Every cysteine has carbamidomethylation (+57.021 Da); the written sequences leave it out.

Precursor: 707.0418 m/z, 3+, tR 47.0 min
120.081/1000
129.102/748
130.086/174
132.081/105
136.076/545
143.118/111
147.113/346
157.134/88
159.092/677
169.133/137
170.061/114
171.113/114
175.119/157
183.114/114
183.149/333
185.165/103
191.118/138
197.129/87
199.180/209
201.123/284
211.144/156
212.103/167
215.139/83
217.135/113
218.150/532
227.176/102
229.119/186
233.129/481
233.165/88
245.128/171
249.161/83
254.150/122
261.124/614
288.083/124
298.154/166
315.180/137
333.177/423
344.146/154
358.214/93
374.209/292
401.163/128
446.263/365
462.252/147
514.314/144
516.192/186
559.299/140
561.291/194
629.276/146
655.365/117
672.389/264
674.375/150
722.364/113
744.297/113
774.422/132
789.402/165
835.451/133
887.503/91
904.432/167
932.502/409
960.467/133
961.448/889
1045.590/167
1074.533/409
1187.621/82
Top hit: WKFPIPYILGDDLDLN[+0.9840]AK - very strong
Modified residues: deamidation on N16
Elemental formula: C102H151N21O28
Monoisotopic mass: 2118.1037 Da
Mass error: -0.1 ppm
Share of listed intensity explained: 80%
Source protein: Meprin A subunit (MEP1A, A0A8V0XT72)
Identified fragments:
* 120.08 = imm(F)
* 129.10 = y1-H2O
* 130.09 = y1-NH3
* 136.08 = imm(Y)
* 143.12 = internal-LG-CO
* 147.11 = y1
* 159.09 = imm(W)
* 171.11 = internal-LG
* 183.15 = internal-PI-CO
* 199.18 = internal-IL-CO
* 201.12 = y2-NH3
* 211.14 = internal-PI
* 217.14 = internal-FP-CO
* 218.15 = y2
* 227.18 = internal-IL
* 229.12 = internal-DL
* 233.13 = internal-PY-CO
* 245.13 = internal-FP
* 261.12 = internal-PY
* 288.08 = internal-GDD
* 298.15 = b2-NH3
* 315.18 = b2
* 333.18 = y3
* 344.15 = internal-DDL
* 358.21 = internal-FPI
* 374.21 = internal-IPY
* 446.26 = y4
* 462.25 = b3
* 559.30 = b4
* 561.29 = y5
* 655.37 = b5-NH3
* 672.39 = b5
* 674.38 = y6
* 789.40 = y7
* 904.43 = y8
* 932.50 = b7
* 961.45 = y9
* 1045.59 = b8
* 1074.53 = y10
* 1187.62 = y11

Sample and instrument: The peptides come from proteins digested with trypsin. Acquired on Q Exactive HF with HCD.